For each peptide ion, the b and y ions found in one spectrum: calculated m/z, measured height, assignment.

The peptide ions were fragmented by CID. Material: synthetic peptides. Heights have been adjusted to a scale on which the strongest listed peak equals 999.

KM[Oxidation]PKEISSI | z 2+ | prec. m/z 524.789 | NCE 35
219.134 : 118 y2
276.138 : 260 b2
306.166 : 87 y3
315.668 : 5 b5^2+
372.210 : 32 b6^2+
373.190 : 15 b3
387.224 : 11 y7^2+
415.726 : 63 b7^2+
419.250 : 30 y4
459.242 : 199 b8^2+
460.742 : 121 y8^2+
501.285 : 57 b4
548.293 : 29 y5
630.328 : 42 b5
676.388 : 51 y6
743.412 : 192 b6
773.440 : 999 y7
830.444 : 124 b7
917.476 : 29 b8
920.476 : 402 y8

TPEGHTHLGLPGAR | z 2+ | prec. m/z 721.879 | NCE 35
246.156 : 18 y2
303.178 : 22 y3
328.150 : 28 b3
342.214 : 4 y7^2+
385.172 : 22 b4
400.230 : 929 y4
410.743 : 38 y8^2+
437.214 : 14 b8^2+
461.267 : 37 y9^2+
513.314 : 288 y5
522.231 : 90 b5
522.267 : 90 b10^2+
529.796 : 140 y10^2+
558.307 : 945 y11^2+
570.336 : 999 y6
599.304 : 12 b12^2+
622.828 : 901 y12^2+
623.278 : 901 b6
634.823 : 52 b13^2+
671.355 : 521 y13^2+
683.420 : 627 y7
760.337 : 140 b7
820.479 : 846 y8
873.421 : 437 b8
921.526 : 813 y9
930.443 : 118 b9
1043.527 : 769 b10
1058.585 : 187 y10
1115.607 : 430 y11
1140.580 : 21 b11
1197.601 : 29 b12
1244.649 : 89 y12
1268.638 : 117 b13
1341.702 : 2 y13

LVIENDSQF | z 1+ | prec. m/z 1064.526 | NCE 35
381.177 : 33 y3
455.286 : 187 b4
496.204 : 23 y4
569.329 : 127 b5
610.247 : 221 y5
684.356 : 390 b6
739.289 : 314 y6
771.388 : 435 b7
852.373 : 670 y7
899.447 : 999 b8

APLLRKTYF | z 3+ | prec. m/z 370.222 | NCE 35
166.086 : 27 y1
169.097 : 34 b2
276.187 : 1 b5^2+
282.181 : 4 b3
329.150 : 3 y2
340.234 : 8 b6^2+
357.700 : 3 y5^2+
390.758 : 2 b7^2+
395.265 : 1 b4
414.242 : 30 y6^2+
430.197 : 1 y3
470.784 : 371 y7^2+
472.290 : 39 b8^2+
519.311 : 999 y8^2+
551.366 : 1 b5
558.292 : 1 y4
679.461 : 1 b6
714.393 : 1 y5
827.477 : 1 y6

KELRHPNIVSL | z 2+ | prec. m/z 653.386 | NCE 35
219.134 : 12 y2
258.145 : 11 b2
318.202 : 13 y3
371.229 : 12 b3
381.224 : 8 b6^2+
390.224 : 8 y7^2+
431.286 : 11 y4
438.246 : 54 b7^2+
468.275 : 11 y8^2+
494.788 : 333 b8^2+
524.817 : 23 y9^2+
527.330 : 78 b4
544.322 : 999 b9^2+
587.838 : 367 b10^2+
589.338 : 74 y10^2+
642.382 : 80 y6
664.389 : 117 b5
761.442 : 27 b6
779.441 : 33 y7
875.485 : 34 b7
935.542 : 14 y8
988.569 : 77 b8
1048.626 : 60 y9
1087.637 : 17 b9
1174.669 : 1 b10
1177.669 : 11 y10

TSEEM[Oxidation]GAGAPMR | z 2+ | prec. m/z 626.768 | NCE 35
175.119 : 1 y1
189.087 : 11 b2
306.159 : 17 y2
318.130 : 21 b3
330.168 : 2 y7^2+
403.212 : 999 y3
447.172 : 48 b4
468.207 : 25 y9^2+
474.249 : 168 y4
531.271 : 511 y5
532.729 : 245 y10^2+
576.245 : 120 y11^2+
594.208 : 114 b5
602.308 : 83 y6
651.229 : 24 b6
659.329 : 302 y7
722.266 : 134 b7
779.288 : 44 b8
806.365 : 195 y8
850.325 : 379 b9
935.407 : 147 y9
947.378 : 7 b10
1064.450 : 81 y10
1078.418 : 56 b11
1151.482 : 5 y11